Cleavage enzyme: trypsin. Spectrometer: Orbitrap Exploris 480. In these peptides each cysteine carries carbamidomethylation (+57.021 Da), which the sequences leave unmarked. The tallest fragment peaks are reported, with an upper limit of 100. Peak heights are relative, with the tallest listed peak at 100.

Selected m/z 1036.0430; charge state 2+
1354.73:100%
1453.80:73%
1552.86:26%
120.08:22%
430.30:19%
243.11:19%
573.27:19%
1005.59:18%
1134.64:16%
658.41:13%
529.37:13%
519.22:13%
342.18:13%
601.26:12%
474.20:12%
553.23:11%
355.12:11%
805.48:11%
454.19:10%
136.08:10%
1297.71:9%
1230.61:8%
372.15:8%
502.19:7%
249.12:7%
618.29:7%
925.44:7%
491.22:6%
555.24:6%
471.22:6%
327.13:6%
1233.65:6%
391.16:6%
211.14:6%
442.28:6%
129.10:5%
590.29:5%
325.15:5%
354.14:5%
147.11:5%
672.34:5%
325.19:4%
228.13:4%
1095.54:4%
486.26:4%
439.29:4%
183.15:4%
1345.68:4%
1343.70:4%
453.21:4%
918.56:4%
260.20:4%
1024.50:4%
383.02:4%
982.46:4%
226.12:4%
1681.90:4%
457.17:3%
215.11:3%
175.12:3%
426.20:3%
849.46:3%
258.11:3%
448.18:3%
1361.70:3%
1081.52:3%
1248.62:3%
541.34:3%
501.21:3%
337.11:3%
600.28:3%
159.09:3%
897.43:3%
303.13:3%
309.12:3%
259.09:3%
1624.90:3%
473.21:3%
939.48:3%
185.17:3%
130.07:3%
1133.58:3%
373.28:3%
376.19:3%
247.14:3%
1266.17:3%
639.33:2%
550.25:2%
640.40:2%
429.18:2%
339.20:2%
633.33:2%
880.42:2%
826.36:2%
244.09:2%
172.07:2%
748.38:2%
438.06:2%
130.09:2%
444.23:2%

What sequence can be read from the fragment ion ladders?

A precursor at m/z 1036.0430 with charge 2+ means a neutral mass of 2070.071 Da.

Starting from water plus a proton (19.018), the y series reads from the C-terminus:
y1 147.11: +128.09 = K
y2 260.20: +113.09 = L/I
y3 373.28: +113.08 = L/I
y4 430.30: +57.02 = G
y5 529.37: +99.07 = V
y6 658.41: +129.04 = E
y7 805.48: +147.07 = F
y8 918.56: +113.08 = L/I
y9 1005.59: +87.03 = S
y10 1134.64: +129.05 = E
y11 1297.71: +163.07 = Y
y12 1354.73: +57.02 = G
y13 1453.80: +99.07 = V
y14 1552.86: +99.06 = V
From the end of the y ladder to the whole peptide (MH+): 518.22 = residues left unassigned

b fragments, read from the N-terminus, starting with one proton (1.007):
b(n) 391.16: +390.15 = residues left unassigned
b(n) 448.18: +57.02 = G
b(n) 519.22: +71.04 = A
b(n) 618.29: +99.07 = V

These steps get as far as <390.15>GAVVGYESLFEVGLLK, leaving the gaps open. Each L may be isoleucine.

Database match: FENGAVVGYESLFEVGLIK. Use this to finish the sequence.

Gap 390.15 -> FEN (390.154)
The peptide's calculated mass is 2070.067 Da.

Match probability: 0.99
Peak assignments: 120.08 Imm-F; 129.10 y1-H2O; 130.09 y1-NH3; 136.08 Imm-Y; 147.11 y1; 172.07 NG internal; 228.13 GAV internal; 243.11 NGA internal; 244.09 EN internal; 249.12 a2; 260.20 y2; 342.18 NGAV internal; 372.15 ENGA internal; 373.28 y3; 376.19 FEV internal; 391.16 b3; 430.30 y4; 448.18 b4; 491.22 a5; 501.21 b5-H2O; 502.19 b5-NH3; 519.22 b5; 529.37 y5; 590.29 a6; 600.28 b6-H2O; 601.26 b6-NH3; 618.29 b6; 640.40 y6-H2O; 658.41 y6; 805.48 y7; 918.56 y8; 1005.59 y9; 1134.64 y10; 1297.71 y11; 1354.73 y12; 1453.80 y13; 1552.86 y14